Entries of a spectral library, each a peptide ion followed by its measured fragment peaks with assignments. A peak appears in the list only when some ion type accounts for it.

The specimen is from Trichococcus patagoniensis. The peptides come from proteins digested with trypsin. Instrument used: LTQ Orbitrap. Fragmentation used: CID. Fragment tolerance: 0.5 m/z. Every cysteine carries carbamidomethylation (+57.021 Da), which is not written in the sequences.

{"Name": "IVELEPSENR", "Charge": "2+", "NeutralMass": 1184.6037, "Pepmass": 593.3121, "ms2": [[213.1,6,"b2"],[341.9,11,"b3"],[454.8,9,"b4"],[486.9,18,"y8++ or y4-H2O"],[566.0,19,"b5-H2O"],[602.3,100,"y5"],[844.5,14,"y7"],[973.2,35,"y8"]]}
Estimated probability: 99%

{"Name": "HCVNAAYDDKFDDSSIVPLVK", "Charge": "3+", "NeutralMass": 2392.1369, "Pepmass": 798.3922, "ms2": [[298.0,25,"b2"],[456.1,57,"y4"],[582.1,18,"b5"],[653.0,49,"b6"],[661.2,31,"b11++"],[674.4,22,"y12++"],[718.8,52,"b12++"],[732.1,56,"y13++"],[755.3,23,"y7"],[767.3,17,"b13-H2O++"],[776.1,97,"b13++"],[816.2,34,"b7"],[842.3,52,"y8"],[843.1,30,"y8 isotope"],[854.3,15,"b15-H2O++"],[863.2,25,"b15++"],[870.9,14,"y15++"],[906.7,16,"y16++"],[919.8,27,"b16++"],[942.2,14,"y17++"],[957.3,41,"y9"],[960.3,18,"b17-H2O++"],[969.3,53,"b17++"],[999.1,23,"y18++"],[1046.2,38,"b9"],[1047.3,16,"b9 isotope"],[1048.5,91,"y19++"],[1072.3,40,"y10"],[1074.4,22,"b19++"],[1119.5,16,"y20-H2O++"],[1124.2,35,"b20++"],[1128.5,100,"y20++"]]}
Estimated probability: 99%